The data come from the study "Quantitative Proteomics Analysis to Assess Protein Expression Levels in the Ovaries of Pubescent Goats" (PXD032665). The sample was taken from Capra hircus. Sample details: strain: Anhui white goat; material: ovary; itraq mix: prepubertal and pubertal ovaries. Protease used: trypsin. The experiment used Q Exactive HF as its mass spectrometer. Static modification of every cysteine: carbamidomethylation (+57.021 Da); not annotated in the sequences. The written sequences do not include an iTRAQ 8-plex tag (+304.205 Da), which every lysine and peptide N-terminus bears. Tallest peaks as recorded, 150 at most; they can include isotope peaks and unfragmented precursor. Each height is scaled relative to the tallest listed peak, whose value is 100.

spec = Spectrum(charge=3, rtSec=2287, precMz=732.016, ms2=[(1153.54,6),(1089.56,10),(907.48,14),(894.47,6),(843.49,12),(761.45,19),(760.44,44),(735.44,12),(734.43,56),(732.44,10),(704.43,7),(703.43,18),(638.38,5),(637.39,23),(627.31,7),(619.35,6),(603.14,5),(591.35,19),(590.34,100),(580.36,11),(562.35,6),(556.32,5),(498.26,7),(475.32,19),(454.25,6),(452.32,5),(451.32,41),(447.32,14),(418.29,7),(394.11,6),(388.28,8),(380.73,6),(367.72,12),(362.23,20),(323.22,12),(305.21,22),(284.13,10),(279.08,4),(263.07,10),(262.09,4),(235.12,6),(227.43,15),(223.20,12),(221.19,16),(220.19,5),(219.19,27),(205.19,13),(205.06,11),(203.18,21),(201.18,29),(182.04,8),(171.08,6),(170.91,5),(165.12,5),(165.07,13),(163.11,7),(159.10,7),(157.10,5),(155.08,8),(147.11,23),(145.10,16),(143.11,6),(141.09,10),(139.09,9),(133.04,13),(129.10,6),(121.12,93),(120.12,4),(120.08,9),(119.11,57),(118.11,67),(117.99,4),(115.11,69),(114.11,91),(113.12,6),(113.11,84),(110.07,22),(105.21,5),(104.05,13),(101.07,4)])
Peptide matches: {"GLDIGM(+15.99)MDM(+15.99)CPGEK": "fairly confident, 90%", "GLDIGM(+15.99)M(+15.99)DMCPGEK": "doubtful, 5%"}
The peaks do not settle the modification site.
PTMs: oxidation on M6 and oxidation on M9; Monoisotopic mass: 2193.0399 Da; Bonds covered: 12 of 13; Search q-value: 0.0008
Fragment annotation (first sequence): imm(M) 104.05, tag reporter 113.11, tag reporter 113.12, tag reporter 114.11, tag reporter 115.11, tag reporter 118.11, tag reporter 119.11, tag reporter 120.12, tag reporter 121.12, imm(C(cam)) 133.04, int PG 155.08, int GM(+15.99) 205.06, int DM(+15.99) 263.07, int M(+15.99)M 279.08, cleaved tag 305.21, b(1) 362.23, y(4)^2 367.72, int M(+15.99)MD 394.11, a(2) 447.32, y(1) 451.32, y(1) isotope 452.32, b(2) 475.32, a(3) 562.35, y(2) 580.36, b(3) 590.34, b(3) isotope 591.35, y(3) 637.39, b(4) 703.43, b(4) isotope 704.43, y(4) 734.43, y(4) isotope 735.44, b(5) 760.44, b(5) isotope 761.45, b(6)-CH4SO 843.49, y(5) 894.47, b(6) 907.48, b(8) 1153.54